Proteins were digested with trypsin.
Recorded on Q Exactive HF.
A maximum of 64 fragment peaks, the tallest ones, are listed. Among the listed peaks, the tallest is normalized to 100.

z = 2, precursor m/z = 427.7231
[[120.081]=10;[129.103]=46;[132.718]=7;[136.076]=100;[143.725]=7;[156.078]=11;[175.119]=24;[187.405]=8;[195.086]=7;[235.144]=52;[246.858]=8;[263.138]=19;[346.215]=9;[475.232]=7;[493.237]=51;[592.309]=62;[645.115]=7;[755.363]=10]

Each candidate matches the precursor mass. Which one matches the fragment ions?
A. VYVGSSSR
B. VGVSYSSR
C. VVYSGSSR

Answer: A, VYVGSSSR. Looking at matched b and y ions, we get 5 for A, 2 for B and 3 for C.

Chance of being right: 0.98
Annotated peaks: Imm-Y = 136.08; y1+ = 175.12; a2+ = 235.14; b2+ = 263.14; y5-H2O+ = 475.23; y5+ = 493.24; y6+ = 592.31; y7+ = 755.36